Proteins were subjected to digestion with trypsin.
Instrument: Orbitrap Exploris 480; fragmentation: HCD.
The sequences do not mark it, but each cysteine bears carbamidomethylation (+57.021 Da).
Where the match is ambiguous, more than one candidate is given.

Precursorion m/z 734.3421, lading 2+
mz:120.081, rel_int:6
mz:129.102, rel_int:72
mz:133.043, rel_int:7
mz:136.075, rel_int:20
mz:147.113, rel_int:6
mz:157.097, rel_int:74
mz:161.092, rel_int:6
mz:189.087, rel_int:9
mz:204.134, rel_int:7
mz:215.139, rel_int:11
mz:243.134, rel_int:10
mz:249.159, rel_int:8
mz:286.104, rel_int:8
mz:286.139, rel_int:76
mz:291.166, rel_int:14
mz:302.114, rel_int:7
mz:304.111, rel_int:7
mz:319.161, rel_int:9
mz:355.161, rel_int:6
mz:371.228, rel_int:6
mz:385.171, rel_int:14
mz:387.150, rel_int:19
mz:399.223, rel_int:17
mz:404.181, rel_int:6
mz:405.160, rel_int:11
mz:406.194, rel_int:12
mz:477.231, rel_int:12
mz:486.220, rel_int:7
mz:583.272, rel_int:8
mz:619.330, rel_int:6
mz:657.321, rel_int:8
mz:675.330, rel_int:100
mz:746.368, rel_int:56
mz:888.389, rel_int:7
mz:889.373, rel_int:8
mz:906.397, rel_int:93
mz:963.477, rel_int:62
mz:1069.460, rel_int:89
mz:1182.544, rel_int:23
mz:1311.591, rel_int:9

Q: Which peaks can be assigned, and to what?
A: a2 at 129.102; C(cam) immonium at 133.043; Y immonium at 136.075; y1 at 147.113; b2 at 157.097; internal EL-28 at 215.139; internal EL at 243.134; b3 at 286.139; y3 at 291.166; a4 at 371.228; internal PTAD at 385.171; b4 at 399.223; y4 at 406.194; y5 at 477.231; y7-18 at 657.321; y7 at 675.330; y8 at 746.368; y9-18 at 888.389; y9-17 at 889.373; y9 at 906.397; y10 at 1069.460; y11 at 1182.544; y12 at 1311.591

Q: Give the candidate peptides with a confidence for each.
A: GVELYCAPTADGSK (prob. 99%)